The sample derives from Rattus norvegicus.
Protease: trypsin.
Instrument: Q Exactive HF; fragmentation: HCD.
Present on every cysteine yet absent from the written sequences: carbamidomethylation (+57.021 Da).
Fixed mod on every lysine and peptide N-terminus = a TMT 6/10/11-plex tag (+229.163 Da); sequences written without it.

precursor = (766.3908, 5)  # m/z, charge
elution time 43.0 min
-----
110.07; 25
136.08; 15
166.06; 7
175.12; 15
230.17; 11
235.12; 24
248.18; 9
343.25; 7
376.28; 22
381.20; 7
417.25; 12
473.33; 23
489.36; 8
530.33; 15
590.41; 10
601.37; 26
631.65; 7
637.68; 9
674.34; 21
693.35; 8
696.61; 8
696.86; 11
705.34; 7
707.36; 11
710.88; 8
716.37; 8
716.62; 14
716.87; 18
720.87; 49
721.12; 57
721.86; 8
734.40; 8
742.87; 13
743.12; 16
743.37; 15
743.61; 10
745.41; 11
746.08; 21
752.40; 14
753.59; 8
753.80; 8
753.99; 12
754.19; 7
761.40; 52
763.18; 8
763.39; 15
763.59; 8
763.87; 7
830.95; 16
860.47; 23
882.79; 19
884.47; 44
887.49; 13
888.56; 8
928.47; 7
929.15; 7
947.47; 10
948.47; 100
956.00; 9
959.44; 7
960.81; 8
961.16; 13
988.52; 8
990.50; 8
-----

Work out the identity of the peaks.
y1 +R at 175.12, y3 +IE at 417.25, y4 +I at 530.33, y5 +A at 601.37, y6 +C at 761.40, y6++ at 381.20, y7 +V at 860.47, y8 +Q at 988.52, y12++ at 830.95, y13++ +L at 887.49, y14+++ +H at 637.68, y20+++ at 882.79, y21+++ +H at 928.47, b1 +I at 343.25, b6 at 948.47, b14++ at 959.44, b20+++ at 947.47, b6-CH4SO at 884.47, parent-CH4SO^5 at 753.59, int. PH at 235.12, imm(H) at 110.07, imm(Y) at 136.08, intact tag at 230.17

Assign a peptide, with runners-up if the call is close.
{"IM[Oxidation]QNTDPHSQEYVEHLKDEAQVCAIIER": "99%"}

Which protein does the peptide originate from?
Eukaryotic translation initiation factor 3 subunit C (Eif3c, B5DFC8), residues 456 to 483; it is shared, with other genes numbering 1.

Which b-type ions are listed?
b1, b6, b14 and b20.